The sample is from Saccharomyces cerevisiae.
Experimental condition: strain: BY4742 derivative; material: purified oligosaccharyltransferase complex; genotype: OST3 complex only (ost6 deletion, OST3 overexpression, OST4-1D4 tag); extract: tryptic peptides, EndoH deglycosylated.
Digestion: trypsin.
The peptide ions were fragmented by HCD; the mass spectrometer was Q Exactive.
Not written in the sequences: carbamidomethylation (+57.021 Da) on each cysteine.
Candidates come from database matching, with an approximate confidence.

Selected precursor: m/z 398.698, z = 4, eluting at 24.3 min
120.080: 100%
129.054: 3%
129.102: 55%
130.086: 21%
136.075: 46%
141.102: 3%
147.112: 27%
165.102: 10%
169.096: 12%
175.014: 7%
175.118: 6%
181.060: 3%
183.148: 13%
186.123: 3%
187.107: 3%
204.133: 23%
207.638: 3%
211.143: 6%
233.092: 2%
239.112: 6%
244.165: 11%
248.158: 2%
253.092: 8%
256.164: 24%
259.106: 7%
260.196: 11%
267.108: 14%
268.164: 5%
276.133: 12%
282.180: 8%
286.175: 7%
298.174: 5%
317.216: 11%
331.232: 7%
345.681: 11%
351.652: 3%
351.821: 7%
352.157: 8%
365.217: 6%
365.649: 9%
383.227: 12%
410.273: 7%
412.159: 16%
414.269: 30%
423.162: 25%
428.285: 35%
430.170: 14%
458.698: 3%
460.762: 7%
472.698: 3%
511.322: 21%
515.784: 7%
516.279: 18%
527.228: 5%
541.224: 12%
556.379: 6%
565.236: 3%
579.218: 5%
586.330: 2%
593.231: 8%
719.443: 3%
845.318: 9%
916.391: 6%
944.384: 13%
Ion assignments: 147.112 is y1; 204.133 is y2; 317.216 is y3; 414.269 is y4; 207.638 is y4++; 511.322 is y5; 256.164 is y5++; 267.108 is b2; 430.170 is b3; 593.231 is b4; 365.649 is b5++; 845.318 is b6; 423.162 is b6++; 944.384 is b7; 472.698 is b7++; 541.224 is b8++; 129.102 is y1-H2O; 130.086 is y1-NH3; 186.123 is y2-H2O; 187.107 is y2-NH3; 412.159 is b3-H2O; 239.112 is a2; 565.236 is a4; 916.391 is a7; 183.148 is PL-CO internal; 211.143 is PL internal; 253.092 is HD internal; 268.164 is PLG internal; 352.157 is HDV internal; 365.217 is PPLG internal; 579.218 is YYHD internal; 136.075 is imm Y
Proposed peptides:
#1 HEYYHDVHPPLGK, 0.99
PTMs: none | Monoisotopic mass: 1590.7579 Da | Backbone bonds with an ion: 11 of 12 | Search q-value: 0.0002 | From protein: Dolichyl-phosphate-mannose--protein mannosyltransferase 6 (PMT6, P42934) | Position in protein: 107-119 | Species: Saccharomyces cerevisiae | Precursor neutral mass: 1590.763 Da
Further peaks fit a co-eluting peptide: FQNSYKPALK (3+, m/z 399.22): 260.196 is y2; 276.133 is b2; 331.232 is y3; 428.285 is y4; 556.379 is y5; 719.443 is y6